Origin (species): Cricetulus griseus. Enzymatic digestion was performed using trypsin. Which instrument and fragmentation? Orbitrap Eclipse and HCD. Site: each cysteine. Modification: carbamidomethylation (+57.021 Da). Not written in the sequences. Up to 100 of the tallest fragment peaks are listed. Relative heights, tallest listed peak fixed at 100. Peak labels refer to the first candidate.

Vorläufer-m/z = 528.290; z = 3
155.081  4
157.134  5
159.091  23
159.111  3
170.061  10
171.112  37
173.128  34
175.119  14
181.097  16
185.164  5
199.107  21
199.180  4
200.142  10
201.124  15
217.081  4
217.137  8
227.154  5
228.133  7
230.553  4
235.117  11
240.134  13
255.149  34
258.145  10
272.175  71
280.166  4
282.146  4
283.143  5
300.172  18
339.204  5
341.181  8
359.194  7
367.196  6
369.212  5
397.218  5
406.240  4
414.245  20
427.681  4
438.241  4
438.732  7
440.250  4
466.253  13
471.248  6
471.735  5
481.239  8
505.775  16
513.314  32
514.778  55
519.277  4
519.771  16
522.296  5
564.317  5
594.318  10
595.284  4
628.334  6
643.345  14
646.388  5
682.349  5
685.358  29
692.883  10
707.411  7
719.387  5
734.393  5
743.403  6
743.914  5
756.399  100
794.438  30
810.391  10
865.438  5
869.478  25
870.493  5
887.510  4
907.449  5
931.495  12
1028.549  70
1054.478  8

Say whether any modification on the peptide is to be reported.
No, none.

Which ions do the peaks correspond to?
367.196  y3 +GYK
481.239  y4 +N
594.318  y5 +I
707.411  y6 +I
794.438  y7 +S
931.495  y8 +H
466.253  y8^2
1028.549  y9 +P
514.778  y9^2
564.317  y10^2 +V
643.345  y12^2 +AS
692.883  y13^2 +V
743.403  y14^2 +T
199.107  b2 +PT
369.212  b4 +VA
438.732  b9^2
505.775  y9-H2O^2
734.393  y14-H2O^2
181.097  b2-H2O
280.166  b3-H2O
171.112  a2
240.134  int VAS-H2O
258.145  int VAS
359.194  int TVAS

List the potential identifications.
PTVASVPHSIINGYK, probability 0.99

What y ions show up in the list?
y3, y4, y5, y6, y7, y8, y9, y10, y12, y13 and y14.

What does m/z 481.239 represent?
The annotation at m/z 481.239 is y4, which stands for the last 4 residues (NGYK), charge 1+.